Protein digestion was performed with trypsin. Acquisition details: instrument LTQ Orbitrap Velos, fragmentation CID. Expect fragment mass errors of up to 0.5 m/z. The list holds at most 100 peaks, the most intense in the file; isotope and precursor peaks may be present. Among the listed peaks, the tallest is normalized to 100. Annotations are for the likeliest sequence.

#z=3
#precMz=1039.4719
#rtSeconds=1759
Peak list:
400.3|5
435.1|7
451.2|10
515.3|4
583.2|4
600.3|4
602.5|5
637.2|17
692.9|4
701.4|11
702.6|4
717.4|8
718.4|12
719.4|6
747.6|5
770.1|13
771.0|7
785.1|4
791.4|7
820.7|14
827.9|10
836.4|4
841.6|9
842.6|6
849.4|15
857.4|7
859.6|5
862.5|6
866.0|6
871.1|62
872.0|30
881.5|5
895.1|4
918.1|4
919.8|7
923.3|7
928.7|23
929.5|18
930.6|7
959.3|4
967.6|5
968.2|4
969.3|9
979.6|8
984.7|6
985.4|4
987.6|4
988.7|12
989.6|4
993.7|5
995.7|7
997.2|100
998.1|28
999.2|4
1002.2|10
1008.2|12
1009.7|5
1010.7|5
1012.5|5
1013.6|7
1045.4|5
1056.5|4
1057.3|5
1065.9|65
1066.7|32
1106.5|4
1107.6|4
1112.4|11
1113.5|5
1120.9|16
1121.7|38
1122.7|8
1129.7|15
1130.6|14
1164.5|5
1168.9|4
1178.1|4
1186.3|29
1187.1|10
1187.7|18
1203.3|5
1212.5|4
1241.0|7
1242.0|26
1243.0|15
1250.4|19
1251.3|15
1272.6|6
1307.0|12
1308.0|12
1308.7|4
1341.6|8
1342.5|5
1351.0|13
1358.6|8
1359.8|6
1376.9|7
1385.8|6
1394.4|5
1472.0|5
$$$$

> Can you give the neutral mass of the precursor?
3115.394 Da. Working: subtract the proton mass 1.00728 from the m/z, then multiply by 3.

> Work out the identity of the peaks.
y11 1272.6 | y11 2+ 637.2 | y12 2+ +E 701.4 | y14 2+ +TH 820.7 | y15 2+ +T 871.1 | y16 2+ +D 928.7 | y17 2+ +H 997.2 | y18 2+ +H 1065.9 | y19 2+ +Q 1129.7 | y20 2+ +L 1186.3 | y21 2+ +Q 1250.4 | y22 2+ +L 1307.0 | b10-H2O 1106.5 | b12-H2O 1358.6 | a7 718.4 | y13 2+ or b21 3+ 770.1 | y7-NH3 or b15-H2O 2+ 849.4

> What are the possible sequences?
ESNSSLQLQHHDTTHEAATYGSMRPYR
Est. probability: 0.99

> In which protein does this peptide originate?
BTB/POZ domain-containing protein KCTD3 (KCTD3, Q9Y597), residues 625 to 651.

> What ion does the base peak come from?
The peak at m/z 997.2 is y17 2+: the last 17 residues (HDTTHEAATYGSMRPYR), charge 2+.